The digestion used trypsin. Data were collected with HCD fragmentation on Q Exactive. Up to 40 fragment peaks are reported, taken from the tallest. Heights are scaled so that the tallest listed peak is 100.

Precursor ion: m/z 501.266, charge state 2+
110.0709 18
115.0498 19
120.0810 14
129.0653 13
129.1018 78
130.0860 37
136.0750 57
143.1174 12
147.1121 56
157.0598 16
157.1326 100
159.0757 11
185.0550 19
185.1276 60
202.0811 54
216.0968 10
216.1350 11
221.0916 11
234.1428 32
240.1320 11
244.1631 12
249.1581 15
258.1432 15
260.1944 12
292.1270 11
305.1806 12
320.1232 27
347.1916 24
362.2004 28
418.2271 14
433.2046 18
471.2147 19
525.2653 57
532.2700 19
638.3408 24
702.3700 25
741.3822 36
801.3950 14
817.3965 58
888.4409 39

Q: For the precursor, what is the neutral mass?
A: Multiplying (m/z − 1.00728) by 2 gives a neutral mass of 1000.517 Da.

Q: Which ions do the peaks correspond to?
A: 129.1018 y1-H2O, 130.0860 y1-NH3, 147.1121 y1, 157.1326 a2, 185.1276 b2, 258.1432 y2-H2O, 347.1916 y3, 418.2271 y4, 532.2700 y5, 702.3700 y7, 817.3965 y8, 888.4409 y9

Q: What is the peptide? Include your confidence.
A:
* IADGLNAAEK [confident]

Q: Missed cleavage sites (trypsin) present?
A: No, none.

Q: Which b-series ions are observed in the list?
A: b2.

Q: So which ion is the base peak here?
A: Peak at m/z 157.1326, assigned a2: the first 2 residues (IA), charge 1+, minus CO.

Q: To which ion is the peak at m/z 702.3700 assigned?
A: m/z 702.3700 represents y7, namely the last 7 residues (GLNAAEK), charge 1+.